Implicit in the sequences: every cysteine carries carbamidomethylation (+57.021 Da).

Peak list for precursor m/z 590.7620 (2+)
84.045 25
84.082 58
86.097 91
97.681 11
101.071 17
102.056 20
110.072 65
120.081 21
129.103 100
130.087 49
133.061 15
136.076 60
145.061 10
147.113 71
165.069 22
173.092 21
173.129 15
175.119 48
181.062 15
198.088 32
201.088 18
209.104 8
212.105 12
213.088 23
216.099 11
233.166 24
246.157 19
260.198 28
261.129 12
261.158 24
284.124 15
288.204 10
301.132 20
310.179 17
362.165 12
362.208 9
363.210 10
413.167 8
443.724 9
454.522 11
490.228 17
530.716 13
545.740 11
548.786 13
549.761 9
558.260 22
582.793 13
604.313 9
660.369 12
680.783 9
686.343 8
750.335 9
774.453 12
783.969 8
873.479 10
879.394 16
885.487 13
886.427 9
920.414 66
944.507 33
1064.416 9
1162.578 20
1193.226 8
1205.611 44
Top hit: ETAEM[Oxidation]LDEAR (99%)
Calculated mass: 1179.5078 Da
Bond coverage: 4 of 9
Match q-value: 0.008
Interpreted peaks: 84.045 immonium E-H2O | 86.097 immonium L/I | 102.056 a1 | 175.119 y1 | 213.088 b2-H2O | 246.157 y2 | 284.124 b3-H2O | 413.167 b4-H2O | 490.228 y4 | 879.394 y7 | 886.427 y8-CH4SO

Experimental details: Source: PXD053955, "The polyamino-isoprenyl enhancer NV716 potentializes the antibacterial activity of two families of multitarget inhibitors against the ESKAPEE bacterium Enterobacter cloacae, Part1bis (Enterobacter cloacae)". The sample was sourced from Enterobacter cloacae. The study tests whether the membrane-permeabilizing enhancer NV716 lets oxadiazolone (OX) and cyclipostin/cyclophostin (CyC) inhibitors act on Enterobacter cloacae. It identifies their protein targets by click-chemistry activity-based protein profiling. Cultures were treated with alkyne probes iBPyneOX or CyC32yne plus NV716, or DMSO plus NV716 as the control. Biotin-clicked proteins were enriched on streptavidin and compared by label-free quantification. The sample: strain: ATCC 23355; material: cell lysate; extract: streptavidin enrichment of click-labelled proteins. Peptides were generated by digestion with trypsin. The measurements were made on Q Exactive Plus. Multiply charged fragments may be listed at their singly charged m/z, since the data were charge-deconvoluted.